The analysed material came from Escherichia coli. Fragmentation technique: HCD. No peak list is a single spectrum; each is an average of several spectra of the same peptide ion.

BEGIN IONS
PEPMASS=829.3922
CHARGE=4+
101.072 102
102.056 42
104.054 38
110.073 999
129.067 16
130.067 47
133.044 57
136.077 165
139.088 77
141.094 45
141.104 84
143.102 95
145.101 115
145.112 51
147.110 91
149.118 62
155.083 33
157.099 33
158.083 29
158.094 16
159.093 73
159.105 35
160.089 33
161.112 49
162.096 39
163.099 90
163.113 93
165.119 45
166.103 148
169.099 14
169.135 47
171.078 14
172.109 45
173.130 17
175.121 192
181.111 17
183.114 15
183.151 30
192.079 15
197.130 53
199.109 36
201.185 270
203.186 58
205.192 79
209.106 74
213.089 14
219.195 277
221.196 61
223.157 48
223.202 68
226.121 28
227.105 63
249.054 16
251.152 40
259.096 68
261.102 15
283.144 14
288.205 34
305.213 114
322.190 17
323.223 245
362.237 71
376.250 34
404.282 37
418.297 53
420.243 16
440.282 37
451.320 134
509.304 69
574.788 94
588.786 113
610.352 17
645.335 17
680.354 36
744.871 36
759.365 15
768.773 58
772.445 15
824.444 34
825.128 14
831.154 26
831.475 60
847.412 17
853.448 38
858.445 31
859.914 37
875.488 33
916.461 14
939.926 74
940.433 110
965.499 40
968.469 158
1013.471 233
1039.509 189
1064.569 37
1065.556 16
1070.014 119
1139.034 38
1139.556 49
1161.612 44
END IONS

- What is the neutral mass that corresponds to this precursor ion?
  That works out to 3313.540 Da: (m/z − 1.00728) × 4.

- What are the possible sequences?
  (+304.21)-GFTQDDAHIFC(+57.02)TEEQIRDEVNGC(+57.02)IR (99%)

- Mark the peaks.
  101.072 imm Q, 102.056 imm E, 110.073 imm H, 133.044 imm C(cam), 158.094 y1-NH3, 175.121 y1, 288.205 y2, 305.213 tag ion, 322.190 internal AHI, 362.237 b1, 509.304 b2, 588.786 b8++, 610.352 b3, 645.335 b9++, 680.354 y11++, 744.871 y12++, 759.365 y18+++, 825.128 p-NH3++++, 847.412 y7, 853.448 b5, 859.914 y14++, 939.926 y15++, 940.433 y15++ M+1, 968.469 b6, 1013.471 y16++, 1039.509 b7, 1070.014 y17++

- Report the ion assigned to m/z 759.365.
  m/z 759.365: y18+++, the last 18 residues (HIFCTEEQIRDEVNGCIR), charge 3+.

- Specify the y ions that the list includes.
  y1, y2, y7, y11, y12, y14, y15, y16, y17 and y18.

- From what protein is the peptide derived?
  Threonine--tRNA ligase (thrS, P0A8M3), residues 378 to 402.